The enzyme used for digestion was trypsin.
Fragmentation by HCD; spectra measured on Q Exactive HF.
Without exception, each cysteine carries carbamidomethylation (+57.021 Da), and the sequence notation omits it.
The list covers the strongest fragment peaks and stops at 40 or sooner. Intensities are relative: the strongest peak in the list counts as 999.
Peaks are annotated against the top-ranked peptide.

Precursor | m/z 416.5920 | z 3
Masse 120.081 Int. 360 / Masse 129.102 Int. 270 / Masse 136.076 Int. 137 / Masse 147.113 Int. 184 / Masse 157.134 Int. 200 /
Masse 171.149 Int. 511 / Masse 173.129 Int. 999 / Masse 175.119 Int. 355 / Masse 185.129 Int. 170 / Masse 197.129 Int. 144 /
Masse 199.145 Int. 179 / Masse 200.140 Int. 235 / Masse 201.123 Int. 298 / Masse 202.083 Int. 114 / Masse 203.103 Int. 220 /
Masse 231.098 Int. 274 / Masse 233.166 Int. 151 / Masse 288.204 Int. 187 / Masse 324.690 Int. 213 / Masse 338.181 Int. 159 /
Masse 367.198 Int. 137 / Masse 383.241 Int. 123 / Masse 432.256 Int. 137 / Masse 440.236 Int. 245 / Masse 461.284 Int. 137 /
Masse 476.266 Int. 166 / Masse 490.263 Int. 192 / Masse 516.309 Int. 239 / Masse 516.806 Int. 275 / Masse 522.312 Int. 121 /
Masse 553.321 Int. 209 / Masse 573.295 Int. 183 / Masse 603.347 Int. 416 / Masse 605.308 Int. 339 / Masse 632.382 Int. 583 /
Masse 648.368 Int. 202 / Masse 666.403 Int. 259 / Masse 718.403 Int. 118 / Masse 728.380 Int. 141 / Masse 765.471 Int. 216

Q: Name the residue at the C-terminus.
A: It is arginine (R).

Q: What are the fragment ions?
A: [(171.149, "a2"), (175.119, "y1"), (199.145, "b2"), (367.198, "b4-17"), (383.241, "y7(2+)"), (440.236, "y4"), (461.284, "y9(2+)"), (516.806, "y10-17(2+)"), (553.321, "y5"), (666.403, "y6"), (765.471, "y7")]

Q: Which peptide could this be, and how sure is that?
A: VVQGVVLIHGAR
Confidence: high, 99%

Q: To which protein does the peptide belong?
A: Long-chain-fatty-acid--CoA ligase (F2P81_010223, A0A2U9BN58), residues 326 to 337; number of other genes with the same peptide: 1.

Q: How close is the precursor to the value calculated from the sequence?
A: Calculation gives m/z 416.5909, hence an error of +2.5 ppm.

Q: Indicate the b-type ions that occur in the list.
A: b2.

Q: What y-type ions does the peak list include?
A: y1, y4, y5, y6, y7 and y9.